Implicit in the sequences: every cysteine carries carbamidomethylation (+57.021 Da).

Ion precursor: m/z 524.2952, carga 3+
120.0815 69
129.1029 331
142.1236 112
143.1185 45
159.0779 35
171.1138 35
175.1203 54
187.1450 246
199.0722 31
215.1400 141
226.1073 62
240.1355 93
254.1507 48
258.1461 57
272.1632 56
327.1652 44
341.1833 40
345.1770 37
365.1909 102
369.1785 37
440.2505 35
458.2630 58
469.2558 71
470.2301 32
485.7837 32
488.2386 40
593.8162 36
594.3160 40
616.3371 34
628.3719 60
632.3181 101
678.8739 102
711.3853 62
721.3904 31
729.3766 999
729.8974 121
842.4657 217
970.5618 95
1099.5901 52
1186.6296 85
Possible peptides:
* ITGLSEKIPYFFR, probability 99%
Modifications: none
Calculated mass: 1569.8555 Da
Error: +5.2 ppm
Intensity explained: 75%
Bond coverage: 10 of 12
From protein: Titin (TTN, A0ABM5EUM0)
Position in protein: 29499-29511
Measured neutral mass: 1569.864 Da
Order taken from the database: I1-T2
Peak assignments: 120.08 [imm(F)], 143.12 [internal-GL-CO], 159.08 [internal-TG], 171.11 [internal-GL], 175.12 [y1], 187.15 [a2], 215.14 [b2], 240.14 [internal-EK-H2O], 254.15 [b3-H2O], 258.15 [internal-EK], 272.16 [b3], 327.17 [internal-SEK-H2O], 345.18 [internal-SEK], 365.19 [y5²⁺], 458.26 [internal-LSEK], 469.26 [y3], 485.78 [y7²⁺], 593.82 [y9²⁺], 594.32 [y9²⁺+i], 616.34 [b11-H2O²⁺], 632.32 [y4], 678.87 [y11²⁺], 729.38 [y5], 842.47 [y6], 970.56 [y7], 1099.59 [y8], 1186.63 [y9]

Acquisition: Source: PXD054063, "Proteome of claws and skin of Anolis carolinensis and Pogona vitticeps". The study covers Anolis carolinensis and Pogona vitticeps. Experimental condition: material: back skin. The sample was digested using trypsin. Mass spectrometer Orbitrap Exploris 480, fragmentation HCD.